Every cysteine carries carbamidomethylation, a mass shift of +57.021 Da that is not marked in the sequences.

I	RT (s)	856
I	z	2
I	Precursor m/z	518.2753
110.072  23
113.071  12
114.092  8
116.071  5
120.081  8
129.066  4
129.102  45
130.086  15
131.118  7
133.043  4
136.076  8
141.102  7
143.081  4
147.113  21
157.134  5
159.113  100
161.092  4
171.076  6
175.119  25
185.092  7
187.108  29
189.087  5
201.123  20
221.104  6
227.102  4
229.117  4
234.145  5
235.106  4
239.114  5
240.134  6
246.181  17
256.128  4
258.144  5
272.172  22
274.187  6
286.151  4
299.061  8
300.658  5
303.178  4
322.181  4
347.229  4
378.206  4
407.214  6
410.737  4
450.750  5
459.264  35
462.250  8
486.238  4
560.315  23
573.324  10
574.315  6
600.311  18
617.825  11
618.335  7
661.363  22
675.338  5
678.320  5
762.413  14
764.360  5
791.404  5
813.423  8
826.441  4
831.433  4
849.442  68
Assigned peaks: 159.11 a2, 175.12 y1, 187.11 b2, 240.13 internal GSL-H2O, 256.13 b3-H2O, 258.14 internal GSL, 286.15 y2-NH3, 303.18 y2, 322.18 y6-H2O++, 560.32 y5, 661.36 y6, 762.41 y7, 831.43 y8-H2O, 849.44 y8
Best candidate: SVSTTGSLQR (confident, 99%)
Modifications: none
Chemical formula: C41H74N14O17
Calculated mass: 1034.5356 Da
Mass error: +0.4 ppm
Matched intensity: 41%
Bonds covered: 6 of 9
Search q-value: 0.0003
Source protein: CLIP-associating protein 1 (CLASP1, Q7Z460)
Neutral mass: 1034.536 Da

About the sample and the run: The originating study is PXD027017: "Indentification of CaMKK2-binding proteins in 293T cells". The sample comes from Homo sapiens. The peptides result from digestion with trypsin. Instrument: Q Exactive; fragmentation: HCD.